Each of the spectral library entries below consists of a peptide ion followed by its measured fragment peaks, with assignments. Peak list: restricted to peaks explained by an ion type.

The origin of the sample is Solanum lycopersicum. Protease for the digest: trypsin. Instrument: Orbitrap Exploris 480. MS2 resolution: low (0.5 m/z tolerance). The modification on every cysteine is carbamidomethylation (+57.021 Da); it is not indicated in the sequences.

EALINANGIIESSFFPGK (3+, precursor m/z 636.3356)
129.17(6) "y1-H2O"
147.16(10) "y1"
173.12(11) "a2"
183.08(8) "b2-H2O"
186.13(11) "y2-H2O"
201.15(14) "b2"
204.22(18) "y2"
283.21(8) "y3-H2O"
286.16(5) "a3"
296.24(6) "b3-H2O"
301.28(100) "y3"
314.18(11) "b3"
409.30(6) "b4-H2O"
427.26(4) "b4"
448.33(24) "y4"
449.28(7) "y4 M+1"
594.35(9) "b6-H2O"
682.39(8) "y6"
765.38(16) "b8-H2O"
769.38(23) "y7"
770.36(11) "y7 M+1"
783.40(15) "b8"
784.40(5) "b8 M+1"
896.51(6) "b9"
898.43(22) "y8"
899.40(11) "y8 M+1"
1011.52(23) "y9"
1012.53(12) "y9 M+1"
P(correct): 0.99

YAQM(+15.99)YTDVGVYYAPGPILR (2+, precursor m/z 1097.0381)
175.07(7) "y1"
207.07(8) "a2"
363.16(12) "b3"
481.25(9) "y4-NH3"
510.28(9) "b4"
555.41(8) "y5"
635.33(23) "y6-NH3"
652.46(81) "y6"
653.45(22) "y6 M+1"
723.43(40) "y7"
724.45(17) "y7 M+1"
833.59(8) "y15-H2O 2+"
886.45(31) "y8"
887.47(11) "y8 M+1"
889.39(8) "b7"
1049.52(46) "y9"
1050.51(33) "y9 M+1"
1148.64(19) "y10"
1149.52(7) "y10 M+1"
1205.66(100) "y11"
1206.66(52) "y11 M+1"
1304.69(40) "y12"
1305.78(13) "y12 M+1"
1419.74(22) "y13"
1420.77(16) "y13 M+1"
1520.85(20) "y14"
1521.93(17) "y14 M+1"
P(correct): 0.99